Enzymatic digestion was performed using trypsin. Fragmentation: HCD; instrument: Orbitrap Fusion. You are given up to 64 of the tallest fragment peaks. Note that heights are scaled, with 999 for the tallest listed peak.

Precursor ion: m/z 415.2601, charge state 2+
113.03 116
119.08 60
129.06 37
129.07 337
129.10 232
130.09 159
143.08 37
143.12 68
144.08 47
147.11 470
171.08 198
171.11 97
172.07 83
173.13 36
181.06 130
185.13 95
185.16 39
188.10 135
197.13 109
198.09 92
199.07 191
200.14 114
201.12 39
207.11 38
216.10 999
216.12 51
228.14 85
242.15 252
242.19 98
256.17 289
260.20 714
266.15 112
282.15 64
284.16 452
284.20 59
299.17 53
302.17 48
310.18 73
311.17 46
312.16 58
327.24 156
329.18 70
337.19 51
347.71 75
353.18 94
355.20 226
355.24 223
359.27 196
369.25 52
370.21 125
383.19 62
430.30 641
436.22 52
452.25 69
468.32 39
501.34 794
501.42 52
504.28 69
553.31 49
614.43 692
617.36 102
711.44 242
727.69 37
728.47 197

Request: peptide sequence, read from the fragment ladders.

For the precursor at m/z 415.2601 in charge state 2+, the neutral mass is 828.506 Da.

The y ladder begins at 19.018 (water plus a proton) and is read from the C-terminus:
y1 147.11: +128.09 = K
y2 260.20: +113.09 = L/I
y3 359.27: +99.07 = V
y4 430.30: +71.03 = A
y5 501.34: +71.04 = A
y6 614.43: +113.09 = L/I
y7 728.47: +114.04 = N
Gap from the last y ion to MH+: 101.04 = T

b series read N-terminus first; origin at a proton (1.007):
b2 216.10: +215.09 = possibly N + T, or Q + S
b3 329.18: +113.08 = L/I

The matched sequence, TNLAAVLK, has a theoretical mass of 828.507 Da. Caveat: nothing in these steps tells L from I.

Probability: 0.99
What each peak is: 129.10 is y1-H2O+, 130.09 is y1-NH3+, 143.08 is AA internal, 143.12 is AV-CO internal, 147.11 is y1+, 171.11 is AV internal, 185.13 is LA internal, 188.10 is a2+, 198.09 is b2-H2O+, 199.07 is b2-NH3+, 200.14 is NL-CO internal, 216.10 is b2+, 228.14 is NL internal, 242.15 is AAV internal, 242.19 is y2-H2O+, 256.17 is LAA internal, 260.20 is y2+, 284.20 is AVL internal, 299.17 is NLA internal, 311.17 is b3-H2O+, 312.16 is b3-NH3+, 329.18 is b3+, 355.24 is LAAV internal, 359.27 is y3+, 370.21 is NLAA internal, 383.19 is b4-NH3+, 430.30 is y4+, 501.34 is y5+, 614.43 is y6+, 711.44 is y7-NH3+, 728.47 is y7+